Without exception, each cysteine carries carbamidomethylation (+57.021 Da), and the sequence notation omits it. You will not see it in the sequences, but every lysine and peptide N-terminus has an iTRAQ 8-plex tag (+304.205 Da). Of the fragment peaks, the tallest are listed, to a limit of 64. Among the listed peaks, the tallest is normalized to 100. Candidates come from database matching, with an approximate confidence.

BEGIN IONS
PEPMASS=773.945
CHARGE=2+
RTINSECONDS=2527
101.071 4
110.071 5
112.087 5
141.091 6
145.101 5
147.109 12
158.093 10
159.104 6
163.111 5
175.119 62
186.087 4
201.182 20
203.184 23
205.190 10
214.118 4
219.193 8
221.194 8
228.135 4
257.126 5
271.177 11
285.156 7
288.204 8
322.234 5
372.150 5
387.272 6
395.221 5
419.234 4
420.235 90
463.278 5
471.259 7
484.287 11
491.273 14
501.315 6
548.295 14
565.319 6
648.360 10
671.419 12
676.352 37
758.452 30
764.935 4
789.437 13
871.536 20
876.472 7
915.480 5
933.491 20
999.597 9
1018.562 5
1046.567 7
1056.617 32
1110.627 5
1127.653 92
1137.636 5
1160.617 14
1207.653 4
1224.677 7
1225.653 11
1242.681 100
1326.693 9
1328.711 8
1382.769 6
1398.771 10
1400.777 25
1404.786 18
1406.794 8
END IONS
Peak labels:
101.071 → imm(Q)
112.087 → imm(R-NH3)
158.093 → y1-NH3
175.119 → y1
186.087 → GQ internal
214.118 → NV internal
228.135 → LN internal
257.126 → AGQ internal
271.177 → y2-NH3
285.156 → GLN internal
288.204 → y2
387.272 → y3
420.235 → b1
463.278 → a2
484.287 → y4-NH3
491.273 → b2
501.315 → y4
548.295 → b3
648.360 → a4
671.419 → y6
676.352 → b4
758.452 → y7
764.935 → prec-H2O++
789.437 → b5
871.536 → y8
876.472 → b6
915.480 → b7-H2O
933.491 → b7
999.597 → y9
1046.567 → b8
1056.617 → y10
1110.627 → y11-NH3
1127.653 → y11
1160.617 → b9
1242.681 → b10-NH3
What it could be:
#1 DAGQISGLNVLR [0.99]
Elemental formula: C59[13C]7H115N20[15N]O21
Calculated monoisotopic mass: 1545.8782 Da
Share of listed intensity explained: 73%
Backbone bonds with an ion: 11 of 11
Measured neutral mass: 1545.875 Da
Order not fixed by the main ion series: none

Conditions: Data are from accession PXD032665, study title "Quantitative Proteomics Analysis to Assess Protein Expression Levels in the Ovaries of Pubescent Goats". The biological source of the sample is Capra hircus. Proteolytic enzyme: trypsin. Source instrument: Q Exactive HF.